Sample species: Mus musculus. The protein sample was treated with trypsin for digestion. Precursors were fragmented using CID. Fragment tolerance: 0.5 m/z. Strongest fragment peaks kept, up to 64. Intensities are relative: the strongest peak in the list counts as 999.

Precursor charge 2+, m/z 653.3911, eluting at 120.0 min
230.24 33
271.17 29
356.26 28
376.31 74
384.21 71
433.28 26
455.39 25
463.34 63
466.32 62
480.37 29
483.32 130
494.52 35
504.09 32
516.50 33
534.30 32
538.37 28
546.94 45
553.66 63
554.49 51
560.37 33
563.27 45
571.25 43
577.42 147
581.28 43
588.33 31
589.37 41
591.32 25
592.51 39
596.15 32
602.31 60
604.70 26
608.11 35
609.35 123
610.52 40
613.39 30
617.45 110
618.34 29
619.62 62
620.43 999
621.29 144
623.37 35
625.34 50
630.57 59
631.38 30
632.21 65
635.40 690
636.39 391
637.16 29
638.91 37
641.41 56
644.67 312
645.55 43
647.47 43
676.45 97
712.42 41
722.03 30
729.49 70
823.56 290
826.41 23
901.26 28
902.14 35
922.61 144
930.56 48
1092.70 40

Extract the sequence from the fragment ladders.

The precursor ion (m/z 653.3911, charge 2+) has a neutral mass of 1304.768 Da.

y ladder, read from the C-terminal end, beginning with water plus a proton (19.018):
y1 376.31: +357.29 = K(+229.16)
y2 463.34: +87.03 = S
y3 577.42: +114.08 = N
y4 676.45: +99.03 = V
y5 823.56: +147.11 = F
y6 922.61: +99.05 = V
y8 1092.70: +170.09 = a gap that may be A + V, or G + L/I (this step gives no order)
Gap between the last y ion and the whole peptide (MH+): 213.07 = a gap that may be G + R, or N + V (this step gives no order)

From a start of one proton (1.007), the b ions read from the N-terminal end:
b 271.17: +270.16 = a gap that may be N + R (this step gives no order)
b 384.21: +113.04 = L/I
b 483.32: +99.11 = V
b 729.49: +246.17 = a gap that may be D + M, or F + V, or M(+15.99) + V (this step gives no order)
b 930.56: +201.07 = a gap that may be N + S (this step gives no order)
The gap from the last b ion to the whole peptide (MH+, less water) is 357.20, which corresponds to K(+229.16)

Across the two ladders, b 271.17 to the complement of y 1092.70: 57.09 = G

These singly charged ions give only part of the sequence: [213.07 Da]GLVFVNSK[TMT6plex]. Read L as L or I.

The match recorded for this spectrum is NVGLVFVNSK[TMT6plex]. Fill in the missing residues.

213.07 Da is NV, whose residues add up to 213.111.
Its calculated mass is 1304.766 Da, and the precursor gives 1304.768.

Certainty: 0.99
What each peak is: 376.31 is y1+, 463.34 is y2+, 577.42 is y3+, 676.45 is y4+, 823.56 is y5+, 922.61 is y6+, 1092.70 is y8+, 271.17 is b3+, 384.21 is b4+, 483.32 is b5+, 729.49 is b7+, 930.56 is b9+, 560.37 is y3-NH3+, 466.32 is b5-NH3+, 613.39 is b6-NH3+, 712.42 is b7-NH3+, 826.41 is b8-NH3+, 356.26 is a4+, 455.39 is a5+, 644.67 is parent-H2O++